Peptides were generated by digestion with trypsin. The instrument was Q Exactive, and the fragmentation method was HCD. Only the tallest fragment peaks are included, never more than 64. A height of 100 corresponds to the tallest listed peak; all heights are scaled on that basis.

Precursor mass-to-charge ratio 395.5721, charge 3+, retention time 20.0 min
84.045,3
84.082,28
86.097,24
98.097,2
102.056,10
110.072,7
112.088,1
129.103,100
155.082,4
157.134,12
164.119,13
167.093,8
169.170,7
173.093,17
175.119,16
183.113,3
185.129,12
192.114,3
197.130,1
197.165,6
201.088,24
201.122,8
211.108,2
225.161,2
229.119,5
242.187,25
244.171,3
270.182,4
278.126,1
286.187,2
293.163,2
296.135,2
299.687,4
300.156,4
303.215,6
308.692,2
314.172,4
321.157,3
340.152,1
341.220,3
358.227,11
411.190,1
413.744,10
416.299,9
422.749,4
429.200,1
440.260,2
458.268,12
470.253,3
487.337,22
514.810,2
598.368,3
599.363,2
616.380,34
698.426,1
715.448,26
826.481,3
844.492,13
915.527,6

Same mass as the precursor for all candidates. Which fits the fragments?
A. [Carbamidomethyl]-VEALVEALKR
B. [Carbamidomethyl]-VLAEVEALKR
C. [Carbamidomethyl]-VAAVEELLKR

The answer is B.

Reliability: fairly high
Assigned peaks: 84.045 [imm(E-H2O)], 84.082 [imm(K-NH3)], 86.097 [imm(L/I)], 102.056 [imm(E)], 112.088 [imm(R-NH3)], 129.103 [a1], 157.134 [int. LA-CO], 173.093 [int. AE-CO], 175.119 [y1], 185.129 [int. LA], 201.088 [int. AE], 201.122 [int. EV-CO], 211.108 [int. EV-H2O], 229.119 [int. EV], 242.187 [a2], 244.171 [y4^2+], 270.182 [b2], 286.187 [y2-NH3], 299.687 [y5-H2O^2+], 300.156 [int. AEV], 303.215 [y2], 308.692 [y5^2+], 314.172 [int. LAE], 341.220 [b3], 358.227 [y6^2+], 413.744 [y7-H2O^2+], 416.299 [y3], 422.749 [y7^2+], 429.200 [int. AEVE], 458.268 [y8^2+], 487.337 [y4], 514.810 [y9^2+], 598.368 [y5-H2O], 616.380 [y5], 698.426 [y6-NH3], 715.448 [y6], 826.481 [y7-H2O], 844.492 [y7], 915.527 [y8]